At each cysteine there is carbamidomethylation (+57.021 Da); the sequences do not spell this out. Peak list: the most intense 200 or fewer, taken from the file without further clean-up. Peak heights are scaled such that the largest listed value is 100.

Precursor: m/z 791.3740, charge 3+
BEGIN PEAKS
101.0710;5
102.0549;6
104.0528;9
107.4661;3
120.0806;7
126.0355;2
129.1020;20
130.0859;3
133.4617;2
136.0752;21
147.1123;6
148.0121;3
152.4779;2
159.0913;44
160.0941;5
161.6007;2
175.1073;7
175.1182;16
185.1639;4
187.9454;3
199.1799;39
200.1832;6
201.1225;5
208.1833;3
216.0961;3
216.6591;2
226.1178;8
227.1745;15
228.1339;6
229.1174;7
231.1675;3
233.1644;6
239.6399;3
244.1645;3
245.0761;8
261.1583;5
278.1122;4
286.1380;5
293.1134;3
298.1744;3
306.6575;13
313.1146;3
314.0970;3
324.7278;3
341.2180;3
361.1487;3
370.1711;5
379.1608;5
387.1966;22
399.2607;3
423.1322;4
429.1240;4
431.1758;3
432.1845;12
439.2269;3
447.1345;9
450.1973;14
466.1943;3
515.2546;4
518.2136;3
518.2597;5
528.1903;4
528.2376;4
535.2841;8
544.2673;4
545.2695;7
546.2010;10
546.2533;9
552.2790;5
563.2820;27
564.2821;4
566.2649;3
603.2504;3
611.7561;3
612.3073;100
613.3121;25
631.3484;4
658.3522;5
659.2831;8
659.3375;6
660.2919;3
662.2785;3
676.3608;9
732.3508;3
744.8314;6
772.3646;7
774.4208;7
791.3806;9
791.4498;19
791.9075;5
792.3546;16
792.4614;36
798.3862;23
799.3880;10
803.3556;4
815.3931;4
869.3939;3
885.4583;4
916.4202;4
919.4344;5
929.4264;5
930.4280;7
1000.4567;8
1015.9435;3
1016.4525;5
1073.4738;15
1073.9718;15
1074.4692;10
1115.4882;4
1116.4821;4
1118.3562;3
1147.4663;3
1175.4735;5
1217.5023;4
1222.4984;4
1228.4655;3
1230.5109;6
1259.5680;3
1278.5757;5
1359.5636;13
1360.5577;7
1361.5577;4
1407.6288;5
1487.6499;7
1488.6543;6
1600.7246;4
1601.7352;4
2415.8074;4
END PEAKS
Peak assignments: 612.3073 is y5 | 159.0913 is immonium W | 199.1799 is a2 | 563.2820 is b10-NH3 2+ | 613.3121 is y5 13C | 798.3862 is y6 | 387.1966 is y3 | 175.1182 is y1 | 1073.4738 is y18 2+ | 1073.9718 is y18 2+ 13C | 227.1745 is b2 | 1359.5636 is y11 | 306.6575 is y5 2+ | 799.3880 is y6 13C | 1074.4692 is y18 2+ 13C2 | 447.1345 is int. DDSE | 104.0528 is immonium M | 245.0761 is int. ED | 1000.4567 is y8 | 226.1178 is int. PQ | 1487.6499 is y12 | 1360.5577 is y11 13C | 772.3646 is b7 | 229.1174 is int. ID | 1230.5109 is y10 | 200.1832 is a2 13C | 1488.6543 is y12 13C | 102.0549 is immonium E | 160.0941 is immonium W 13C | 101.0710 is immonium Q | 201.1225 is int. ID-CO | 929.4264 is y7 | 370.1711 is y3-NH3 | 1115.4882 is y9 | 1361.5577 is y11 13C2 | 885.4583 is b8 | 1600.7246 is y13 | 515.2546 is y4 | 1601.7352 is y13 13C | 1116.4821 is y9 13C | 431.1758 is int. IDDS
Top hit: IIDDSEVLKEDDAMWPQPDR - 0.99
Modified residues: none; Molecular formula: C102H158N26O37S; Monoisotopic mass: 2371.1002 Da; Precursor mass error: -0.0 ppm; Intensity explained: 52%; Backbone bonds with an ion: 13 of 19; Measured neutral mass: 2371.100 Da; Stretches of unproven order: D3-V7, P18-D19

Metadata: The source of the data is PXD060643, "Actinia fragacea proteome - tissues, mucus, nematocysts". The sample analysed here came from Actinia fragacea. Digestion of the proteins employed trypsin. MS/MS acquired on Q Exactive HF.